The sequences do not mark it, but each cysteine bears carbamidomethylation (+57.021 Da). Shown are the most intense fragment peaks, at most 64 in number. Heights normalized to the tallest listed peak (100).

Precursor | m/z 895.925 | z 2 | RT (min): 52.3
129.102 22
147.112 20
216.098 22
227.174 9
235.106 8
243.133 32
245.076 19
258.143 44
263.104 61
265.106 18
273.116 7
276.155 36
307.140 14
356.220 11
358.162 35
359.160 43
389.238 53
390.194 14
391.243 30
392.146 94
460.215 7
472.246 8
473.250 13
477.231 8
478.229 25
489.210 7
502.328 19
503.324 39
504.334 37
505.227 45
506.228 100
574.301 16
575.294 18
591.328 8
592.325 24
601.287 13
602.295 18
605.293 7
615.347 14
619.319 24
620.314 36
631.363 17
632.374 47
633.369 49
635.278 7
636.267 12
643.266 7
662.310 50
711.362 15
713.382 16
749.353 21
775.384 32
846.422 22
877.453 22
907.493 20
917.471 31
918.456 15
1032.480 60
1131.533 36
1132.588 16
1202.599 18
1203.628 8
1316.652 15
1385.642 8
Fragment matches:
mz,ion
129.102,y1-H2O
147.112,y1
216.098,b2
258.143,y2-H2O
273.116,b3
276.155,y2
390.194,y3
605.293,y5
643.266,b7-NH3
662.310,y6
775.384,y7
846.422,y8
917.471,y9
1032.480,y10
1202.599,y12
1316.652,y13
Plausible peptides: {"TNGTTNAVDAALGNTNEK": "99%"}
Modified residues: none | Elemental formula: C71H119N23O31 | Monoisotopic mass: 1789.8442 Da | Share of listed intensity explained: 25% | Backbone bonds with an ion: 13 of 17 | Protein: DnaJ-like protein 1 (DJP1, P40564) | Observed mass: 1789.835 Da

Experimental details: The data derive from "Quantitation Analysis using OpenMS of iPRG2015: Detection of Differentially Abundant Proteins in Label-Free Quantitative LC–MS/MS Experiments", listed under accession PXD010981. organism=Saccharomyces cerevisiae. The peptides come from proteins digested with trypsin. The fragmentation method was HCD, and the measurements were made on Q Exactive.